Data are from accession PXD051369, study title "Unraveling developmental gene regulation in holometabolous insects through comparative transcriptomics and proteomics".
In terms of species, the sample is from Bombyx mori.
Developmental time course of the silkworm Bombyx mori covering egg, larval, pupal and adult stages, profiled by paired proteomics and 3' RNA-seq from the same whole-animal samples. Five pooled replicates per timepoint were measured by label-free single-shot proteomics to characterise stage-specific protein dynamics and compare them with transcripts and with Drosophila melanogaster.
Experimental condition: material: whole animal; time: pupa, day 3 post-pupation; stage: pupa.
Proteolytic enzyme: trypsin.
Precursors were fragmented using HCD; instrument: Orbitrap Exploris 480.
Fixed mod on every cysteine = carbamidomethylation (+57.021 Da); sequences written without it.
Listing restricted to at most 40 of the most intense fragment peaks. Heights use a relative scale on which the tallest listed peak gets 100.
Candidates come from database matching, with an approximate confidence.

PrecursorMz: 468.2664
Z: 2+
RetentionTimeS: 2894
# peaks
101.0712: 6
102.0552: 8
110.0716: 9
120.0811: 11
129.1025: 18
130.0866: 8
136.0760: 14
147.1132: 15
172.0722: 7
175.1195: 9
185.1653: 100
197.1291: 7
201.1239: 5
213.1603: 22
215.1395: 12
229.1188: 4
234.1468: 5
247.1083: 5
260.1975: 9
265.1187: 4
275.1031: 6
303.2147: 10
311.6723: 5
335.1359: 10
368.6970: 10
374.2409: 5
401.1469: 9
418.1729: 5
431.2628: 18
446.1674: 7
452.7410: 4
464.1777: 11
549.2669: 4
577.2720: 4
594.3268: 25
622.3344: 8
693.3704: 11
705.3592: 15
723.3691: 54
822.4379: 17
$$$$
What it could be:
  LVEYGNIK	99%
Modifications: none; Formula: C43H70N10O13; Theoretical neutral mass: 934.5124 Da; Error: +6.3 ppm; Matched intensity: 71%; Bond coverage: 7 of 7; Source protein: protein-glutamine gamma-glutamyltransferase (A0A8R2R716); Protein positions: 567-574; Protein's organism: Bombyx mori; Precursor neutral mass: 934.518 Da
Peak labels:
- y1, 147.1132
- y2, 260.1975
- y3, 374.2409
- y4, 431.2628
- y5, 594.3268
- y6, 723.3691
- y7, 822.4379
- b2, 213.1603
- y1-H2O, 129.1025
- y1-NH3, 130.0866
- y6-H2O, 705.3592
- a2, 185.1653
- int GN, 172.0722
- int VE-CO, 201.1239
- int VE, 229.1188
- int YGN, 335.1359
- int EYGN, 464.1777
- immonium E, 102.0552
- immonium Y, 136.0760